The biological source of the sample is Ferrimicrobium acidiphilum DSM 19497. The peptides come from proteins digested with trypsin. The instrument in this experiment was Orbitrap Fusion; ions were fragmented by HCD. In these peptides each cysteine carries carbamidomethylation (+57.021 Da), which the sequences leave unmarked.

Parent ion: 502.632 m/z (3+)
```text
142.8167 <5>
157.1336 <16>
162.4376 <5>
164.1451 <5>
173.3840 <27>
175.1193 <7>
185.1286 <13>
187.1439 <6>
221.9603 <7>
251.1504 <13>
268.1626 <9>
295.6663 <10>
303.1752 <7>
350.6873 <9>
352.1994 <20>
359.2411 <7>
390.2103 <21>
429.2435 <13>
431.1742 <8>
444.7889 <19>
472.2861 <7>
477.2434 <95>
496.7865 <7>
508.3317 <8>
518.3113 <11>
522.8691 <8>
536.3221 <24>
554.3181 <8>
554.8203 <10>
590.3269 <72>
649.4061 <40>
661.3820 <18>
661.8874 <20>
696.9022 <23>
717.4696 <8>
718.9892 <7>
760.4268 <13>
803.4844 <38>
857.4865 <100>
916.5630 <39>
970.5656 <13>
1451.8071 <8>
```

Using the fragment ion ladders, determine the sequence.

Neutral precursor mass: 1504.874 Da, from m/z 502.632 at charge 3+.

Beginning at water plus a proton (19.018), read the y ions from the C-terminus:
y1 175.1193: +156.1015 = R
y2 303.1752: +128.0559 = Q
y3 390.2103: +87.0351 = S
y4 477.2434: +87.0331 = S
y5 590.3269: +113.0835 = L/I
y7 760.4268: +170.0999 = a gap that could be A + V, or G + L/I
y8 857.4865: +97.0597 = P
y9 970.5656: +113.0791 = L/I
Last y -> MH+ (whole peptide): 535.32 = a gap, left open

Start at 1.007 (a proton) and follow the b series from the N-terminus:
b2 185.1286: +184.1213 = a gap that could be A + L/I
b? 536.3221: +351.1935 = a gap, left open
b? 649.4061: +113.0840 = L/I
b? 803.4844: +154.0783 = a gap that could be G + P
b? 916.5630: +113.0786 = L/I

Across the two ladders, b 803.4844 to the complement of y 760.4268: 57.02 = G

These singly charged ions give only part of the sequence: [gap 184.1213][gap 351.1935]LPGLLSSQR. I and L are not distinguished.

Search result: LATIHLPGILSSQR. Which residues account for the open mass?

LA weighs 184.121, for the gap of 184.1213.
TIH weighs 351.191, for the gap of 351.1935.
Whole peptide: calculated 1504.873 Da, measured 1504.874.

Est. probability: 0.99
Matched peaks: y1 (175.1193) | y2 (303.1752) | y3 (390.2103) | y4 (477.2434) | y5 (590.3269) | y5^2 (295.6663) | y7 (760.4268) | y8 (857.4865) | y8^2 (429.2435) | y9 (970.5656) | y10^2 (554.3181) | y12^2 (661.3820) | y13^2 (696.9022) | b2 (185.1286) | b5 (536.3221) | b6 (649.4061) | b8 (803.4844) | b9 (916.5630) | b3-18 (268.1626) | b5-18 (518.3113) | a2 (157.1336) | IH internal (251.1504) | TIH internal (352.1994) | y10^2 isotope (554.8203) | y12^2 isotope (661.8874)